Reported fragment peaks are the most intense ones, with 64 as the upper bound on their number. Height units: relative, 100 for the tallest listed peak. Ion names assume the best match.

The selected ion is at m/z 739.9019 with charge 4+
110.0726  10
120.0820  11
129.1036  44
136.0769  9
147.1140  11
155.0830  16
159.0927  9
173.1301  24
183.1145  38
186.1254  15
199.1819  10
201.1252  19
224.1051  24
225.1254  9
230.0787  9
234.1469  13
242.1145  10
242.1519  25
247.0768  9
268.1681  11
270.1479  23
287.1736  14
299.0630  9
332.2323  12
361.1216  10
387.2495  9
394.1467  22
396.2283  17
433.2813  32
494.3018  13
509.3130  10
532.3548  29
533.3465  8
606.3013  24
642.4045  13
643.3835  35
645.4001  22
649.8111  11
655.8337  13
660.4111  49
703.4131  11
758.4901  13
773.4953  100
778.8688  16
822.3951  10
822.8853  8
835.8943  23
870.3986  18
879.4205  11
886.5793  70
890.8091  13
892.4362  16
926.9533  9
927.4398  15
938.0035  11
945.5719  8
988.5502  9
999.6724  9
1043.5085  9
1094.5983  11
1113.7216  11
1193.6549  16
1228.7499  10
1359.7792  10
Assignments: 147.1140 y1; 332.2323 y3; 433.2813 y4; 532.3548 y5; 660.4111 y6; 773.4953 y7; 387.2495 y7²⁺; 886.5793 y8; 999.6724 y9; 1359.7792 y12; 201.1252 b2; 129.1036 y1-H2O; 642.4045 y6-H2O; 643.3835 y6-NH3; 183.1145 b2-H2O; 270.1479 b3-H2O; 173.1301 a2; 155.0830 int. PG; 186.1254 int. GK; 224.1051 int. SPG-H2O; 230.0787 int. DN; 242.1145 int. SPG; 242.1519 int. LQ; 247.0768 int. MD; 268.1681 int. PGL; 287.1736 int. TGK; 361.1216 int. MDN; 396.2283 int. PGLQ; 509.3130 int. PGLQL; 110.0726 imm. H; 136.0769 imm. Y; 159.0927 imm. W
Best hit: ISSPGLQLWTHYDVMDNLLIQVTGKK
Match confidence: 0.90
Molecular formula: C134H214N34O39S | Protein: tRNA wybutosine-synthesizing protein 5 (TYW5, A2RUC4) | Position in protein: 150-175 | Precursor neutral mass: 2955.578 Da | Residues whose order the peaks leave open: I1-S2, S3-V14, M15-N17, G24-K25

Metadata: Biological source: Homo sapiens. Enzyme used for proteolysis: trypsin. Fragmentation type: HCD.